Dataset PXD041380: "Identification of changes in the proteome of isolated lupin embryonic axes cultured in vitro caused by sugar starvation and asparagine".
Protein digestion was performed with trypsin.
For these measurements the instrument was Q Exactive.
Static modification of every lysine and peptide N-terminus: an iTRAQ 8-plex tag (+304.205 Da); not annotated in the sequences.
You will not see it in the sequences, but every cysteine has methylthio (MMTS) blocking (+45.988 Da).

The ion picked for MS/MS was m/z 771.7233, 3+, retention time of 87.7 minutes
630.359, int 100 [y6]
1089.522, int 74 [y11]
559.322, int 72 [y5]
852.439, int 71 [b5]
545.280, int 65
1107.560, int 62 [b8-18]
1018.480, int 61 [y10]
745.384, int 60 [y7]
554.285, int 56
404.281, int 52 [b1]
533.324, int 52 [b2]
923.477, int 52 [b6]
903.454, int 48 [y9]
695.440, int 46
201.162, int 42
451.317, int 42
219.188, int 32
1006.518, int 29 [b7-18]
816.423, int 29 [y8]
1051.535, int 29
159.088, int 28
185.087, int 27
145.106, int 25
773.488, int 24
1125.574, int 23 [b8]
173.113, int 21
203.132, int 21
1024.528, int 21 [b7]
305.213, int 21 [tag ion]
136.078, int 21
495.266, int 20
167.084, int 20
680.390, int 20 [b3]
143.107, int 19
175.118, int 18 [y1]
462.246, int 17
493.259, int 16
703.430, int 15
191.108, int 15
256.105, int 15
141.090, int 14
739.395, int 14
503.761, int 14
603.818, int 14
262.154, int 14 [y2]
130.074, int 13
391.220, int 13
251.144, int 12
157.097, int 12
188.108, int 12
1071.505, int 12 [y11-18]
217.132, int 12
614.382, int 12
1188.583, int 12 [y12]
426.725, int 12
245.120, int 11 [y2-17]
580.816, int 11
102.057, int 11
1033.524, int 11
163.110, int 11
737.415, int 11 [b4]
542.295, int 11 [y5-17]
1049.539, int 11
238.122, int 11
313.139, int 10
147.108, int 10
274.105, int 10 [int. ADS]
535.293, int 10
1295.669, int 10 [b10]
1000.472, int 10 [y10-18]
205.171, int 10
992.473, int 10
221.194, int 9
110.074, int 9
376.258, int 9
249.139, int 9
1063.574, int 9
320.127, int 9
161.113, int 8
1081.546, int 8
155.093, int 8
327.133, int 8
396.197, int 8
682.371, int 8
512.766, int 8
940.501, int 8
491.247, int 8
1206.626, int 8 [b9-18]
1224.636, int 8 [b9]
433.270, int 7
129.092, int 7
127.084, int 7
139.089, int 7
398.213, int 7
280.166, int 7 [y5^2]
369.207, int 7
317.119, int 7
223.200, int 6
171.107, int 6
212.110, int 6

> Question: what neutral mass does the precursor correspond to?
The expression (m/z − 1.00728) × 3 evaluates to 2312.148 Da.

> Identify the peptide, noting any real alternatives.
VEFGDATTVADSADAPSISR - almost certain

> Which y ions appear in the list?
y1, y2, y5, y6, y7, y8, y9, y10, y11 and y12.

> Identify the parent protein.
Pyrophosphate--fructose 6-phosphate 1-phosphotransferase subunit alpha (PFP-ALPHA, A0A6A4P7T3, Lupinus albus), residues 36 to 55.